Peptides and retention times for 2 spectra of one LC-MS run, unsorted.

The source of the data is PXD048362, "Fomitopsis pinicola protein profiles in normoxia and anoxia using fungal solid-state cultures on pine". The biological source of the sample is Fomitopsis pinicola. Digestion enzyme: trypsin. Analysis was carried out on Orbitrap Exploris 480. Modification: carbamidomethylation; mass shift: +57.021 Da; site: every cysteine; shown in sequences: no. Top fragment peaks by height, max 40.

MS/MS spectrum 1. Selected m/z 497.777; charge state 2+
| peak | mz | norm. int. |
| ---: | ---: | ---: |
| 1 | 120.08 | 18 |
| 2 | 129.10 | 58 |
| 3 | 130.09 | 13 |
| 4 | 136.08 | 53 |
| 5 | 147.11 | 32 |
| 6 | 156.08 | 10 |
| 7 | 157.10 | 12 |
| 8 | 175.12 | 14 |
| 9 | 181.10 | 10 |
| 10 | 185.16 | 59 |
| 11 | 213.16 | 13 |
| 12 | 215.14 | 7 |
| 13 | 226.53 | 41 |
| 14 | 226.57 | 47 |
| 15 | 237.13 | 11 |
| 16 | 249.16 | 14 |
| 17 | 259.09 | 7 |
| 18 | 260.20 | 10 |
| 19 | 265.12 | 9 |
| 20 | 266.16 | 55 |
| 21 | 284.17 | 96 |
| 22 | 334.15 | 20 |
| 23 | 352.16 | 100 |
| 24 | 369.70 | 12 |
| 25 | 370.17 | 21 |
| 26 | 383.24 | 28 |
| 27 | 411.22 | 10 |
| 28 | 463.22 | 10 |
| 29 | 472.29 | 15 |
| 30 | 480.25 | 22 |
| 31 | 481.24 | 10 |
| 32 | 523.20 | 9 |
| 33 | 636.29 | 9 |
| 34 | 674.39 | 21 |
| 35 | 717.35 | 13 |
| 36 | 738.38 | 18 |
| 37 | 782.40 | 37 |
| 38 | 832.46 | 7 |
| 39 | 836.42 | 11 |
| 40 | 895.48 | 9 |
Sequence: VITYEELK [good]
Marked peaks: 129.10 is y(1)-H2O; 130.09 is y(1)-NH3; 136.08 is imm. Y; 147.11 is y(1); 185.16 is a(2); 213.16 is b(2); 260.20 is y(2); 523.20 is int(TYEE); 717.35 is b(6)-H2O; 782.40 is y(6); 895.48 is y(7)
RT: 38.7 min

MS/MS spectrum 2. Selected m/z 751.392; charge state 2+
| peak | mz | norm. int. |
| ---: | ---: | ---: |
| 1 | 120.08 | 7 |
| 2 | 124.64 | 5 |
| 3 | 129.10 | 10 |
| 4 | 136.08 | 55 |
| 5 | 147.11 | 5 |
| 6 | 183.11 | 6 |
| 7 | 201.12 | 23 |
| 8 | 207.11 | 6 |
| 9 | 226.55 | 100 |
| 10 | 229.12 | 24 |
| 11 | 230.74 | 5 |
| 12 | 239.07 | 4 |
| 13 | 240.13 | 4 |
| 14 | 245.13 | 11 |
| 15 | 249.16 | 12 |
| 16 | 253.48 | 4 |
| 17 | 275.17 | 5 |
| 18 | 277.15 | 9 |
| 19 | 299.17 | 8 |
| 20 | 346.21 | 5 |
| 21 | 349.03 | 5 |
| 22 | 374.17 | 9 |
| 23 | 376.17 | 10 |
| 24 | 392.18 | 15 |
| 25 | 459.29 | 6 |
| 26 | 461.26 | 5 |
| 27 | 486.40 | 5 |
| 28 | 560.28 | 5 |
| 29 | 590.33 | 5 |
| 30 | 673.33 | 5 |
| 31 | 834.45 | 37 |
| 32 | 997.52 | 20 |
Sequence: EVYLYPFMLAQK [firm]
Marked peaks: 120.08 is imm. F; 129.10 is y(1)-H2O; 136.08 is imm. Y; 147.11 is y(1); 201.12 is a(2); 229.12 is b(2); 245.13 is int(PF); 249.16 is int(YL-CO); 275.17 is y(2); 277.15 is int(YL); 346.21 is y(3); 374.17 is b(3)-H2O; 376.17 is int(PFM); 392.18 is b(3); 459.29 is y(4); 590.33 is y(5); 834.45 is y(7); 997.52 is y(8)
RT: 90.2 min